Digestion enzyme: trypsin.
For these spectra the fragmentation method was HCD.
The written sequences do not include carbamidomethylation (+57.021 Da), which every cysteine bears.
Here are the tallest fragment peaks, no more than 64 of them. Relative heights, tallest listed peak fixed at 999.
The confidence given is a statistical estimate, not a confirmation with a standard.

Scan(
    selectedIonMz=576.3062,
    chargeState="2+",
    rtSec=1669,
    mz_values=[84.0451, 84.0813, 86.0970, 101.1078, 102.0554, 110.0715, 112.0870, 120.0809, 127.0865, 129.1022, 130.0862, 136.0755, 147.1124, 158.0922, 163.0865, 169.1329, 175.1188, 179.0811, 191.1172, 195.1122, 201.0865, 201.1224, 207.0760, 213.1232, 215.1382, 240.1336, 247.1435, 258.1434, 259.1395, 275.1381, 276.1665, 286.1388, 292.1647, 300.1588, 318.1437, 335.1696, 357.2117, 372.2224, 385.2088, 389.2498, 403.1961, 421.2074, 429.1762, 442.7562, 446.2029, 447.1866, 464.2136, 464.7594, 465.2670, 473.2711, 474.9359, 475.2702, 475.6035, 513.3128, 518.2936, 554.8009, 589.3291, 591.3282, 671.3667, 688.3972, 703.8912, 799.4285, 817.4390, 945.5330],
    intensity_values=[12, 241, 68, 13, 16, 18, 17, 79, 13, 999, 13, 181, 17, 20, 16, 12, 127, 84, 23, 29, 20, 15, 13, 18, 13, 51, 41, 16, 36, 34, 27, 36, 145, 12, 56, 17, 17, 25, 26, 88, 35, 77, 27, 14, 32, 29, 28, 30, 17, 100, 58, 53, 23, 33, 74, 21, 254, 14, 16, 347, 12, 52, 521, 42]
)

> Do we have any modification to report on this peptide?
Yes, namely carbamylation on the N-terminus.

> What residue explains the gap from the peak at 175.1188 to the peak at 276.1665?
The distance between the peaks is 101.0477, which fits the residue mass of threonine (T), 101.0477.

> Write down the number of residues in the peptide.
The peptide is 9 residues long.

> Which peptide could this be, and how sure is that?
1. (carb)-YKEVAELTR [99%]

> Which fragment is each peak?
84.0451: immonium E-18; 84.0813: immonium K-17; 86.0970: immonium L/I; 101.1078: immonium K; 102.0554: immonium E; 112.0870: immonium R-17; 136.0755: immonium Y; 158.0922: y1-17; 175.1188: y1; 179.0811: a1; 201.0865: internal AE; 207.0760: b1; 215.1382: internal LT; 240.1336: internal KE-18; 258.1434: internal KE; 259.1395: y2-17; 276.1665: y2; 318.1437: b2-17; 335.1696: b2; 357.2117: internal KEV; 372.2224: y3-17; 389.2498: y3; 446.2029: b3-18; 447.1866: b3-17; 464.2136: b3; 464.7594: y8-17^2+; 473.2711: y8^2+; 518.2936: y4; 589.3291: y5; 671.3667: y6-17; 688.3972: y6; 799.4285: y7-18; 817.4390: y7; 945.5330: y8

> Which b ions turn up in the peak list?
b1, b2 and b3.

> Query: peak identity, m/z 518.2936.
m/z 518.2936 is assigned as y4, that is, the last 4 residues (ELTR), charge 1+.

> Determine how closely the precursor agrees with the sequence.
The mass error is -0.3 ppm, as the calculated m/z is 576.3064.